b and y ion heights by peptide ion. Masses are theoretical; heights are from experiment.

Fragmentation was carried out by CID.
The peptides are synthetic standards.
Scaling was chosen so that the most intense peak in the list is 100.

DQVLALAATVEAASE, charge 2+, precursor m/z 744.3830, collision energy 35
* 235.092;8 <y2>
* 244.093;11 <b2>
* 306.130;5 <y3>
* 343.161;12 <b3>
* 377.167;7 <y4>
* 456.245;15 <b4>
* 506.209;32 <y5>
* 527.282;69 <b5>
* 605.278;64 <y6>
* 640.366;85 <b6>
* 706.325;91 <y7>
* 711.404;83 <b7>
* 777.362;62 <y8>
* 782.441;69 <b8>
* 848.400;74 <y9>
* 883.488;29 <b9>
* 961.484;100 <y10>
* 982.557;24 <b10>
* 1032.521;27 <y11>
* 1111.599;43 <b11>
* 1145.605;13 <y12>
* 1182.636;12 <b12>
* 1244.673;11 <y13>
* 1253.674;33 <b13>
* 1340.706;17 <b14>
* 1372.732;1 <y14>

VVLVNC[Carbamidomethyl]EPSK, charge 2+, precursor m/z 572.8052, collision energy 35
* 199.144;26 <b2>
* 234.145;1 <y2>
* 312.228;32 <b3>
* 331.198;17 <y3>
* 367.661;1 <y6++>
* 411.297;18 <b4>
* 417.195;1 <y7++>
* 460.240;7 <y4>
* 473.737;89 <y8++>
* 523.271;7 <y9++>
* 525.340;5 <b5>
* 620.271;14 <y5>
* 685.370;3 <b6>
* 734.314;84 <y6>
* 814.413;12 <b7>
* 833.382;56 <y7>
* 911.466;1 <b8>
* 946.466;100 <y8>
* 998.498;2 <b9>
* 1045.535;2 <y9>

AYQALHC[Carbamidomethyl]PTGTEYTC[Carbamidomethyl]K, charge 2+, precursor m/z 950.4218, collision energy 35
* 307.143;6 <y2>
* 363.166;8 <b3>
* 408.191;9 <y3>
* 434.203;15 <b4>
* 471.219;1 <b8++>
* 480.211;1 <y8++>
* 528.737;1 <y9++>
* 547.287;9 <b5>
* 550.253;1 <b10++>
* 571.254;15 <y4>
* 608.752;1 <y10++>
* 665.298;2 <b12++>
* 677.282;10 <y11++>
* 684.346;35 <b6>
* 700.297;7 <y5>
* 733.824;6 <y12++>
* 746.830;1 <b13++>
* 769.342;8 <y13++>
* 797.354;2 <b14++>
* 801.345;5 <y6>
* 833.372;6 <y14++>
* 844.377;56 <b7>
* 858.366;16 <y7>
* 877.369;1 <b15++>
* 914.903;6 <y15++>
* 941.430;38 <b8>
* 959.414;4 <y8>
* 1042.477;8 <b9>
* 1056.467;100 <y9>
* 1099.499;4 <b10>
* 1200.547;7 <b11>
* 1216.497;80 <y10>
* 1329.589;19 <b12>
* 1353.556;74 <y11>
* 1466.640;14 <y12>
* 1492.653;17 <b13>
* 1537.677;9 <y13>
* 1593.700;7 <b14>
* 1665.736;1 <y14>
* 1753.731;3 <b15>

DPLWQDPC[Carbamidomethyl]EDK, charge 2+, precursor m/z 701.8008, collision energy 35
* 213.087;2 <b2>
* 262.140;5 <y2>
* 324.637;1 <y5++>
* 326.171;47 <b3>
* 382.150;1 <y6++>
* 391.182;2 <y3>
* 446.179;1 <y7++>
* 512.250;55 <b4>
* 539.219;8 <y8++>
* 551.213;2 <y4>
* 595.761;26 <y9++>
* 640.309;40 <b5>
* 644.287;18 <y10++>
* 648.266;88 <y5>
* 755.336;48 <b6>
* 763.293;70 <y6>
* 852.389;1 <b7>
* 891.351;100 <y7>
* 1012.419;3 <b8>
* 1077.431;87 <y8>
* 1141.462;10 <b9>
* 1190.515;8 <y9>
* 1256.489;5 <b10>

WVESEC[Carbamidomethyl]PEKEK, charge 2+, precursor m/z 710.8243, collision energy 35
* 276.155;4 <y2>
* 286.155;17 <b2>
* 395.692;2 <y6++>
* 404.250;10 <y3>
* 415.198;10 <b3>
* 460.213;1 <y7++>
* 502.230;3 <b4>
* 503.729;6 <y8++>
* 533.293;2 <y4>
* 568.250;52 <y9++>
* 573.250;1 <b9++>
* 617.785;28 <y10++>
* 630.346;35 <y5>
* 631.272;13 <b5>
* 637.772;3 <b10++>
* 790.376;36 <y6>
* 791.303;16 <b6>
* 888.356;1 <b7>
* 919.419;17 <y7>
* 1006.451;64 <y8>
* 1017.398;9 <b8>
* 1135.494;100 <y9>
* 1145.493;7 <b9>
* 1234.562;6 <y10>
* 1274.536;14 <b10>

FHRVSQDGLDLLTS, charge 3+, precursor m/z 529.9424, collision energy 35
* 207.098;10 <y2>
* 221.121;1 <b3++>
* 285.135;2 <b2>
* 314.172;1 <b5++>
* 320.182;1 <y3>
* 378.201;3 <b6++>
* 433.266;1 <y4>
* 435.714;5 <b7++>
* 441.236;1 <b3>
* 464.225;3 <b8++>
* 520.767;13 <b9++>
* 540.304;1 <b4>
* 548.293;1 <y5>
* 578.281;18 <b10++>
* 627.336;1 <b5>
* 634.823;16 <b11++>
* 652.346;1 <y12++>
* 661.377;1 <y6>
* 691.365;100 <b12++>
* 718.398;1 <y7>
* 720.876;1 <y13++>
* 741.889;59 <b13++>
* 755.395;1 <b6>
* 833.425;1 <y8>
* 870.422;1 <b7>
* 927.443;1 <b8>
* 961.484;1 <y9>
* 1040.527;1 <b9>
* 1155.554;1 <b10>
* 1268.638;1 <b11>

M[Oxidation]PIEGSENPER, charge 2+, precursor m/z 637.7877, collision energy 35
* 245.095;16 <b2>
* 304.162;2 <y2>
* 358.180;32 <b3>
* 366.170;1 <y6++>
* 394.680;1 <y7++>
* 401.214;43 <y3>
* 459.202;2 <y8++>
* 487.222;26 <b4>
* 515.257;49 <y4>
* 515.744;49 <y9++>
* 544.244;4 <b5>
* 564.270;15 <y10++>
* 631.276;1 <b6>
* 644.300;13 <y5>
* 731.332;21 <y6>
* 760.318;9 <b7>
* 788.353;100 <y7>
* 874.361;9 <b8>
* 917.396;97 <y8>
* 971.414;1 <b9>
* 1030.480;33 <y9>
* 1100.456;4 <b10>
* 1127.533;8 <y10>

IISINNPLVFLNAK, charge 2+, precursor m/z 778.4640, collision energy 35
* 218.150;1 <y2>
* 227.175;3 <b2>
* 314.207;7 <b3>
* 332.193;17 <y3>
* 402.753;1 <y7++>
* 427.292;3 <b4>
* 445.277;25 <y4>
* 451.279;2 <y8++>
* 508.300;2 <y9++>
* 541.334;8 <b5>
* 565.322;7 <y10++>
* 592.345;100 <y5>
* 621.864;9 <y11++>
* 655.377;16 <b6>
* 665.380;38 <y12++>
* 691.414;19 <y6>
* 721.922;14 <y13++>
* 752.430;3 <b7>
* 804.498;5 <y7>
* 865.514;4 <b8>
* 901.551;98 <y8>
* 964.583;20 <b9>
* 1015.594;41 <y9>
* 1111.651;10 <b10>
* 1129.636;66 <y10>
* 1224.735;9 <b11>
* 1242.720;12 <y11>
* 1329.753;59 <y12>
* 1338.778;4 <b12>
* 1409.815;3 <b13>
* 1442.837;1 <y13>

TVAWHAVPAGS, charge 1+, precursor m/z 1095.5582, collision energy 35
* 331.161;1 <y4>
* 430.230;1 <y5>
* 458.240;1 <b4>
* 501.267;1 <y6>
* 595.299;6 <b5>
* 638.326;6 <y7>
* 666.336;27 <b6>
* 765.404;100 <b7>
* 824.405;3 <y8>
* 862.457;2 <b8>
* 895.442;2 <y9>
* 933.494;6 <b9>
* 990.516;7 <b10>
* 994.510;1 <y10>

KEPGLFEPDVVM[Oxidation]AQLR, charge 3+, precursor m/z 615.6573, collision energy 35
* 175.119;2 <y1>
* 244.153;1 <y4++>
* 258.145;2 <b2>
* 263.155;1 <b5++>
* 288.203;8 <y2>
* 317.671;5 <y5++>
* 336.689;1 <b6++>
* 355.198;1 <b3>
* 367.205;19 <y6++>
* 401.211;9 <b7++>
* 412.219;1 <b4>
* 416.262;14 <y3>
* 416.739;7 <y7++>
* 449.737;3 <b8++>
* 474.253;1 <y8++>
* 487.299;27 <y4>
* 507.251;3 <b9++>
* 522.779;100 <y9++>
* 525.303;12 <b5>
* 556.785;35 <b10++>
* 587.300;41 <y10++>
* 606.319;52 <b11++>
* 634.334;51 <y5>
* 660.834;9 <y11++>
* 672.372;14 <b6>
* 679.837;35 <b12++>
* 715.355;20 <b13++>
* 717.376;1 <y12++>
* 733.403;30 <y6>
* 745.887;1 <y13++>
* 779.385;19 <b14++>
* 794.414;44 <y14++>
* 801.414;46 <b7>
* 832.471;4 <y7>
* 835.927;25 <b15++>
* 858.935;1 <y15++>
* 898.467;1 <b8>
* 947.498;3 <y8>
* 1013.494;6 <b9>
* 1044.551;11 <y9>
* 1112.562;12 <b10>
* 1173.593;1 <y10>
* 1211.631;4 <b11>
* 1358.666;1 <b12>

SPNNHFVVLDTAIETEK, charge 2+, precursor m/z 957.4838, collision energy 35
* 276.155;1 <y2>
* 299.135;1 <b3>
* 377.203;16 <y3>
* 413.178;8 <b4>
* 448.225;5 <b8++>
* 504.767;2 <b9++>
* 506.246;15 <y4>
* 510.266;1 <y9++>
* 550.237;28 <b5>
* 559.801;1 <y10++>
* 562.280;1 <b10++>
* 609.335;6 <y11++>
* 619.330;13 <y5>
* 648.323;5 <b12++>
* 690.367;6 <y6>
* 697.305;51 <b6>
* 704.865;5 <b13++>
* 751.398;22 <y13++>
* 769.386;14 <b14++>
* 791.415;64 <y7>
* 796.374;59 <b7>
* 808.420;37 <y14++>
* 865.441;31 <y15++>
* 884.431;17 <b16++>
* 895.442;31 <b8>
* 906.441;57 <y8>
* 1008.526;40 <b9>
* 1019.526;84 <y9>
* 1118.594;100 <y10>
* 1123.553;40 <b10>
* 1217.662;90 <y11>
* 1224.601;7 <b11>
* 1295.638;9 <b12>
* 1364.731;59 <y12>
* 1408.722;23 <b13>
* 1501.790;26 <y13>
* 1537.765;22 <b14>
* 1638.812;7 <b15>
* 1729.875;5 <y15>
* 1767.855;5 <b16>

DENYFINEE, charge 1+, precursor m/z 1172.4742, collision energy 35
* 359.120;2 <b3>
* 391.146;2 <y3>
* 504.230;11 <y4>
* 522.183;8 <b4>
* 651.298;26 <y5>
* 669.251;27 <b5>
* 782.336;64 <b6>
* 814.362;11 <y6>
* 896.378;19 <b7>
* 928.405;10 <y7>
* 1025.421;100 <b8>
* 1057.447;4 <y8>